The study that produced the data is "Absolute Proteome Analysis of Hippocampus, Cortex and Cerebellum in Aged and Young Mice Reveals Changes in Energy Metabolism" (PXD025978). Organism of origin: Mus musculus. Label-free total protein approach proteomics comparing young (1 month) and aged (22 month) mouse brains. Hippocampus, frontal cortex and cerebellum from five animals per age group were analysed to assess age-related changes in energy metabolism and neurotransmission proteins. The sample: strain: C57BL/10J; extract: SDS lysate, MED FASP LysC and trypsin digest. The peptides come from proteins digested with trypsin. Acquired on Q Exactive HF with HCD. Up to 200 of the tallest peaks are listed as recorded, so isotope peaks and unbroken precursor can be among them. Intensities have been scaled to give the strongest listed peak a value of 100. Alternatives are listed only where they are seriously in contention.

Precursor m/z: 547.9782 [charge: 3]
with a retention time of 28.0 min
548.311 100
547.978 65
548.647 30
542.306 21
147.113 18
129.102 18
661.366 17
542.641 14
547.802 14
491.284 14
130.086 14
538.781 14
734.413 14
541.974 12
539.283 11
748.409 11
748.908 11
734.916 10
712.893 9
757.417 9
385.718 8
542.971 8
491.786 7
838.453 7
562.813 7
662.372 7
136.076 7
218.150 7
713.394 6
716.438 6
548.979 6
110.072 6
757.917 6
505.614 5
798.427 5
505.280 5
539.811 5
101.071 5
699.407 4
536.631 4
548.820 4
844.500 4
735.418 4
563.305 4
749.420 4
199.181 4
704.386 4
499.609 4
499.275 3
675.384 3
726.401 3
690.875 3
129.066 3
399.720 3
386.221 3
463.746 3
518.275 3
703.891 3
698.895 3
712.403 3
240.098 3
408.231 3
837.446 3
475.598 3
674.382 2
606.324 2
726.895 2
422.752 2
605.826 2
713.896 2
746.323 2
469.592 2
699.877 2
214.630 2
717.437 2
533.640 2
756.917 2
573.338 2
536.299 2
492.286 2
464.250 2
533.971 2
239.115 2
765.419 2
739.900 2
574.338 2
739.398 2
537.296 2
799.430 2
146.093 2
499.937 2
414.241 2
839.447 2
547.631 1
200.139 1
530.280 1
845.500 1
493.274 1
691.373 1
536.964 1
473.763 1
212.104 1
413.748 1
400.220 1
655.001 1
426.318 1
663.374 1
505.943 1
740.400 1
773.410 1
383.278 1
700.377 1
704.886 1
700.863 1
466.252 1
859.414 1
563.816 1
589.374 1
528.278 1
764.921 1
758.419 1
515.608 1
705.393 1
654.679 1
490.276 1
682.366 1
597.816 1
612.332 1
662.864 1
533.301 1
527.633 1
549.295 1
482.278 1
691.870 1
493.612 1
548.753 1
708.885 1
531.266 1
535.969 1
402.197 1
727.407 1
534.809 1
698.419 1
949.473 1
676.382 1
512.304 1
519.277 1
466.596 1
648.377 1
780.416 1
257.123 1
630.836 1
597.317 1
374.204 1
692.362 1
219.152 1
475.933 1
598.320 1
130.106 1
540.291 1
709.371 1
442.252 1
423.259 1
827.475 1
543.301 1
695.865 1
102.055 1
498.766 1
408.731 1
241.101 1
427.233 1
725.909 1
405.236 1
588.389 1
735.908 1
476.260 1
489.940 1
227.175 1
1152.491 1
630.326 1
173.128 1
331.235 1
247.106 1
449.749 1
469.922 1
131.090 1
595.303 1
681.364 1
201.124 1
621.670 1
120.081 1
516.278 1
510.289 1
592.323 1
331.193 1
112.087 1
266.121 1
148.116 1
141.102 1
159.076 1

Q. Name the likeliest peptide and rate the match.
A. LLRYDHQQRLTAK
Conf.: 0.99

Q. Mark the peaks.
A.
imm. Q: 101.07
imm. H: 110.07
imm. R-NH3: 112.09
y1-H2O: 129.10
y1-NH3: 130.09
y1-H2O 13C: 130.11
y1-NH3 13C: 131.09
imm. Y: 136.08
y1: 147.11
y1 13C: 148.12
a2: 199.18
y2-H2O: 200.14
y2-NH3: 201.12
y2: 218.15
y2 13C: 219.15
b2: 227.18
b3: 383.28
b6++: 399.72
b6++ 13C: 400.22
y7-H2O++: 413.75
y7-NH3++: 414.24
y7++: 422.75
b7++: 463.75
b7++ 13C: 464.25
y8-H2O++: 482.28
y8++: 491.28
y8++ 13C: 491.79
y8++ 13C2: 492.29
precursor-H2O+++: 541.97
precursor-NH3+++: 542.31
precursor-NH3+++ 13C: 542.64
precursor-NH3+++ 13C2: 542.97
precursor-NH3+++ 13C3: 543.30
precursor+++: 547.98
precursor+++ 13C: 548.31
precursor+++ 13C2: 548.65
precursor+++ 13C3: 548.98
b9-NH3++: 597.32
b9-NH3++ 13C: 597.82
b9-NH3++ 13C2: 598.32
b9++: 605.83
b9++ 13C: 606.32
y10++: 630.33
b5: 661.37
b5 13C: 662.37
b5 13C2: 663.37
b11-H2O++: 703.89
b11++: 712.89
b11++ 13C: 713.39
b11++ 13C2: 713.90
y6: 716.44
y6 13C: 717.44
b12-H2O++: 739.40
b12-NH3++: 739.90
b12-NH3++ 13C: 740.40
b12++: 748.41
b12++ 13C: 748.91
y12++: 764.92
b6-H2O: 780.42
b6: 798.43
b6 13C: 799.43
y7-NH3: 827.48
y7: 844.50
y7 13C: 845.50
Probable co-eluting peptide: QQYTNQLAK, charge 2, m/z 547.29; its peaks: b2 257.12, y3 331.24, y5 573.34, y6 674.38, y7 837.45